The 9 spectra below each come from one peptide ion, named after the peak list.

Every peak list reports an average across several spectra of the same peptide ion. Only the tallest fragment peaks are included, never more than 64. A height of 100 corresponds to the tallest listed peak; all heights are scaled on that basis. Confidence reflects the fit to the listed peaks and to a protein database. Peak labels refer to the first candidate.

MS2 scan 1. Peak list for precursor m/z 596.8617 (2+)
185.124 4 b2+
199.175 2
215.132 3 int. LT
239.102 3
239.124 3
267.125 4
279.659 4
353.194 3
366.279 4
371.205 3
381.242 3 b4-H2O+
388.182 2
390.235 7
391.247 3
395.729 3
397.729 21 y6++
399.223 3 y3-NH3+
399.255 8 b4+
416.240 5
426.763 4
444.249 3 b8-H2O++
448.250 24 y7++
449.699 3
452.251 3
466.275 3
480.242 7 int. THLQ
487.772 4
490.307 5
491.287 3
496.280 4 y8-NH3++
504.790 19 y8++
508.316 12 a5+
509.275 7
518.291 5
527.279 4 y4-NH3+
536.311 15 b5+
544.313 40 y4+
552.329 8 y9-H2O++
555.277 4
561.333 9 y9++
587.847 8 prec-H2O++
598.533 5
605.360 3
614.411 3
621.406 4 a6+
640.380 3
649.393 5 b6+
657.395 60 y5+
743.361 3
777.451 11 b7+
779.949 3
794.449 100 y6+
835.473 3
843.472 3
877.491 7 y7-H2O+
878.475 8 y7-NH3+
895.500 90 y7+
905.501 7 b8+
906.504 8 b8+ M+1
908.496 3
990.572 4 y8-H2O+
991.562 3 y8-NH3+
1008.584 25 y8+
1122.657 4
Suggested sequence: ALLTHLQQLR
P(correct): 99%
Molecular formula: C53H93N17O14

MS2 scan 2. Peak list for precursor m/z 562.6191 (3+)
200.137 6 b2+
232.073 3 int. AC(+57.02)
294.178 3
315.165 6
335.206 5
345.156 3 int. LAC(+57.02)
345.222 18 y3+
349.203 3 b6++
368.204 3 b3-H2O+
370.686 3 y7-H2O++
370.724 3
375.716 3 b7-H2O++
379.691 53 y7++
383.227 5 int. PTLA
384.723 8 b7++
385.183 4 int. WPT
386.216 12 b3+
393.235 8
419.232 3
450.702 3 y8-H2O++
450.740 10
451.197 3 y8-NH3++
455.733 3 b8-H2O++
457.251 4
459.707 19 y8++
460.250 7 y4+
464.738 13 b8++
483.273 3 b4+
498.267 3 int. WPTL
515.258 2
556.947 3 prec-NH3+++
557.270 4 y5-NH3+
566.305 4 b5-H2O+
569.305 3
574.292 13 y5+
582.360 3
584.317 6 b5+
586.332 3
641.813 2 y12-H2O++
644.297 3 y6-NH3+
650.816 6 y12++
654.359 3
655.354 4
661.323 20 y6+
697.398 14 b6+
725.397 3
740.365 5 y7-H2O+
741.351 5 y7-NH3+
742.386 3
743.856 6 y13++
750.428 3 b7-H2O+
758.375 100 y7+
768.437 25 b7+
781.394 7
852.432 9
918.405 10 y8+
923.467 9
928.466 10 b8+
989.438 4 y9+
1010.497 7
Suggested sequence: AKWPTLAC(+57.02)PSNDGLR
P(correct): 99%
Molecular formula: C73H116N22O22S

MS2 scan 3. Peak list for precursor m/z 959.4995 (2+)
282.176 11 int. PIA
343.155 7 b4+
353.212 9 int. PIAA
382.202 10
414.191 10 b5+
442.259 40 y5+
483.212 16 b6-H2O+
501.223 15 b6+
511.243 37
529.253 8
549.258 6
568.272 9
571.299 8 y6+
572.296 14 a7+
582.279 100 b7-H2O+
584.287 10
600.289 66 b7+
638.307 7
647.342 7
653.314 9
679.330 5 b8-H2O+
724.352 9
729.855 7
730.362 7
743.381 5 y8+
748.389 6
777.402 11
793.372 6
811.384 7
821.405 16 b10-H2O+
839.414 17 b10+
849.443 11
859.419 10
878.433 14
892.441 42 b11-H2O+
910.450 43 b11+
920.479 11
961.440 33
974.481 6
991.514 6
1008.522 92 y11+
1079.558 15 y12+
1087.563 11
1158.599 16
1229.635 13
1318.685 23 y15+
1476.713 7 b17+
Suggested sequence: AAAEASVPAAAPPAATEPIAAA
P(correct): 90%
Molecular formula: C84H136N22O29

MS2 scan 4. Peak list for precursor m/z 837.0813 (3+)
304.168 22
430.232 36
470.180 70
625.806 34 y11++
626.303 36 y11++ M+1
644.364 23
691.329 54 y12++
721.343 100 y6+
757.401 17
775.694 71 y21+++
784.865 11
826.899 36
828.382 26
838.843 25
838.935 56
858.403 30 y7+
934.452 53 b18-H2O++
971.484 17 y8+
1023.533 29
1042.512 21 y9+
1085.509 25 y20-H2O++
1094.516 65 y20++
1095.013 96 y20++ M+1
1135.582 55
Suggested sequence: AIHSSFLVSADMAHALHPNYAEK
P(correct): 90%
Molecular formula: C112H169N31O33S

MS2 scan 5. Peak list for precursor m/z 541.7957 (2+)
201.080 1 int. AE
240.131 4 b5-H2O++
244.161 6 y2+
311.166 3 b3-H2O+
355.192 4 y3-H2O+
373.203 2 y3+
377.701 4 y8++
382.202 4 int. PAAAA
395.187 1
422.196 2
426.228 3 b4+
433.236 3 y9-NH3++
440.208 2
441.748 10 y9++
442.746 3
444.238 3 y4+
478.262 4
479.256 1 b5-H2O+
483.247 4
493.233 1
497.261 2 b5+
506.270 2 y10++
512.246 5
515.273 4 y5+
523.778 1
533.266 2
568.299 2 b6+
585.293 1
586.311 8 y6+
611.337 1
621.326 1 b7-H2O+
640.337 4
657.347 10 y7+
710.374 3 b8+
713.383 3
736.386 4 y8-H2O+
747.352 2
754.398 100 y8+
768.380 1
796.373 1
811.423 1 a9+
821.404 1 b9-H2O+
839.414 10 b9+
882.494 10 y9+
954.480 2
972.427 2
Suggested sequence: AEKPAAAAEPK
P(correct): 99%
Molecular formula: C47H79N13O16

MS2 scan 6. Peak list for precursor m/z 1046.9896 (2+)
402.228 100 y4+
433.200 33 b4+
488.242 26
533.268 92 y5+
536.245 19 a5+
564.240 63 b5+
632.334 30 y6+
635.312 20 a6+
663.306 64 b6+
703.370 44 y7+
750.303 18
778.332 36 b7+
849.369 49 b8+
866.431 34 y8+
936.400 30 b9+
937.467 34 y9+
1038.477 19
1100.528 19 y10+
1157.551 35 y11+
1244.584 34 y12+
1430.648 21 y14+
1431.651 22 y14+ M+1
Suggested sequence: AFVDMVDASGYAYAVMPSAK
P(correct): 99%
Molecular formula: C94H141N21O29S2

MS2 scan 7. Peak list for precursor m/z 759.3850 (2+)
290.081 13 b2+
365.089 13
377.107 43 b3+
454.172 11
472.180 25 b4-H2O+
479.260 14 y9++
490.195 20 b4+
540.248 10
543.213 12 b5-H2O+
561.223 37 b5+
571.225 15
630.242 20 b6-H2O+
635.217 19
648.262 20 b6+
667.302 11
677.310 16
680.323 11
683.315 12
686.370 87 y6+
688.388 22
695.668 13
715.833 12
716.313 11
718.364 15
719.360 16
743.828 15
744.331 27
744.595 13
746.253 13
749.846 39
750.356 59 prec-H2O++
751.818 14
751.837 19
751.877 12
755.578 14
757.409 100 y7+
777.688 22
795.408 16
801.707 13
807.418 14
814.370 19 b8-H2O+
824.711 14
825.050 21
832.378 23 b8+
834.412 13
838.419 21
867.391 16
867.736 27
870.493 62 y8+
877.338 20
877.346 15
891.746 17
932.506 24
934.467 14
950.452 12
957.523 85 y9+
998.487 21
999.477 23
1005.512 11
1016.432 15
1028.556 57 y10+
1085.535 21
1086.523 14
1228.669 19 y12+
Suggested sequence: C(+57.02)ESLASLAPATLER
P(correct): 99%
Molecular formula: C63H108N18O23S

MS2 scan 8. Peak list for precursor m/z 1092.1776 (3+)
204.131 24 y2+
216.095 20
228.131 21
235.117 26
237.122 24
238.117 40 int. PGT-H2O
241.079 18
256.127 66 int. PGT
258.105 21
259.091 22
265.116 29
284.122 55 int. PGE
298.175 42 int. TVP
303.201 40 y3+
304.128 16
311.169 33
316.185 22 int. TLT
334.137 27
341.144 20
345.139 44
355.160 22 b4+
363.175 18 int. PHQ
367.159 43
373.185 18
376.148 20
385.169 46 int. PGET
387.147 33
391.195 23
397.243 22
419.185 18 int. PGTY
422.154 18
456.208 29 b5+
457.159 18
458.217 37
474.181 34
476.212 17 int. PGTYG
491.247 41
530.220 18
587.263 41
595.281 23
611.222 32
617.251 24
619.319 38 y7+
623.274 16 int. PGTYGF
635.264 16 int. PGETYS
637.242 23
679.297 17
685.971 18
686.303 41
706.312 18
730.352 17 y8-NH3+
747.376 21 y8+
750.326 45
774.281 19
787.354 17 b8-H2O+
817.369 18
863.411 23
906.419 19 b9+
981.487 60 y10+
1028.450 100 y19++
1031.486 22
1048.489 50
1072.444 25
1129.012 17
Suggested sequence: APGETYSVTLTVPGTYGFYC(+57.02)EPHQGAGMVGK
P(correct): 90%
Molecular formula: C146H216N36O46S2

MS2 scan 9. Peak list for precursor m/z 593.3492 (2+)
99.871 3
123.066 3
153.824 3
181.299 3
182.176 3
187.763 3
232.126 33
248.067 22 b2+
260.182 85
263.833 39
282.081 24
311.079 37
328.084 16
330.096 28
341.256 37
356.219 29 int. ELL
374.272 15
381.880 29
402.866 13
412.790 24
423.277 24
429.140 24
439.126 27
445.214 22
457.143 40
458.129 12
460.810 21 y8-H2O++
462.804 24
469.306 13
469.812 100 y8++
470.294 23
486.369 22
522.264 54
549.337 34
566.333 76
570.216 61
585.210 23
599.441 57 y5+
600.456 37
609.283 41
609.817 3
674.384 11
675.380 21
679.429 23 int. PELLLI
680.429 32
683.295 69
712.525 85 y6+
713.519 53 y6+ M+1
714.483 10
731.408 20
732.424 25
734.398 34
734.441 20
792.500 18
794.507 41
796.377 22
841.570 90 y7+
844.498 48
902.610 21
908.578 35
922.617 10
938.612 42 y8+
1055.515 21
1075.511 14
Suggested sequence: C(+57.02)SPELLLILK
P(correct): 99%
Molecular formula: C54H96N12O15S

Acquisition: Taxon: Zea mays. Dissociation method: CID.